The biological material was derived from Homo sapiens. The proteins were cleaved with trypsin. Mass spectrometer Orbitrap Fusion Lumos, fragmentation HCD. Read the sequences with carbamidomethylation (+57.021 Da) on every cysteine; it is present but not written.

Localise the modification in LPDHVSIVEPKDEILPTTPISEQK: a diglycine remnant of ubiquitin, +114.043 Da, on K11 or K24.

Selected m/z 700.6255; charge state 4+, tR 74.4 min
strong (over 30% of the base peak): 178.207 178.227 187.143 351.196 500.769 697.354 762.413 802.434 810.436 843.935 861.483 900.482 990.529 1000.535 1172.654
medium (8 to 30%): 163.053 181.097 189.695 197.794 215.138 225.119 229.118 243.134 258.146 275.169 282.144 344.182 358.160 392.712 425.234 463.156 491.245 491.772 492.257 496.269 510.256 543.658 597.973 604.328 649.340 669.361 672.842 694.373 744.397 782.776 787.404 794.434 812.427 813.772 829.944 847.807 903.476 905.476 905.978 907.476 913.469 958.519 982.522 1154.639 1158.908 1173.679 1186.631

Ion(s) y9(2+) at 500.769, y7 at 802.434 and y9 at 1000.535: match for K11, no match for K24. The modification lies on K11, hence LPDHVSIVEPK[+114.0429]DEILPTTPISEQK.

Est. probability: 99%
Fragment annotation:
215.14  EI-28 internal
229.12  VE internal
243.13  EI internal
258.15  y2-17
275.17  y2
351.20  y6(2+)
358.16  DEI internal
392.71  y7-18(2+)
491.25  y4
491.77  y9-18(2+)
492.26  y9-17(2+)
500.77  y9(2+)
604.33  y5
649.34  b6
669.36  y12-18(2+)
697.35  PK[+114.0429]DEI internal
744.40  b7-18
762.41  b7
787.40  b13(2+)
802.43  y7
810.44  PK[+114.0429]DEIL internal
843.94  b14(2+)
861.48  b8
900.48  b15(2+)
903.48  y8
905.48  y15(2+)
905.98  y15(2+) M+1
982.52  y9-18
990.53  b9
1000.54  y9